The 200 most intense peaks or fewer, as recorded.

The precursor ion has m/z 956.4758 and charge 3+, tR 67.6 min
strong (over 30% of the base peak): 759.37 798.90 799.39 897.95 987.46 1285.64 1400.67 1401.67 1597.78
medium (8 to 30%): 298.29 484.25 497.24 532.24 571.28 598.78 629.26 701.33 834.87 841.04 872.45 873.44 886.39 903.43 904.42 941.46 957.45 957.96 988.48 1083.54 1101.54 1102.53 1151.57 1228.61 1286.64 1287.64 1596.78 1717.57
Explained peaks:
y4+: 484.25
int(PVN(+0.98)GGA): 497.24
int(PSEFA): 532.24
y5+: 571.28
y7+: 759.37
y16++: 798.90
y8+: 872.45
y18++: 897.95
y19++: 941.46
y9+: 987.46
y9+ isotope: 988.48
y22++: 1083.54
y12+: 1228.61
y13+: 1285.64
y13+ isotope: 1286.64
y13+ 2nd isotope: 1287.64
y14+: 1400.67
y14+ isotope: 1401.67
y16+: 1596.78
y16+ isotope: 1597.78
Likeliest peptide: AVPSEFANGLSPTPVN(+0.98)GGALDLTSSHAEK
Confidence in the match: 90%
Calculated mass: 2866.3985 Da | Matched intensity: 69% | Bond coverage: 12 of 28 | Residues whose order the peaks leave open: A1-A7, N8-L10, P12-T13, P14-V15, G18-L20, T23-S24, H26-K29

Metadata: The sample was prepared from Homo sapiens. Recorded for this sample: strain: U2OS; treatment: hydroxyurea; time: 2 h; extract: His10-SUMO-2 conjugate purification (denaturing). The proteins had been digested by trypsin. Which fragmentation method? HCD.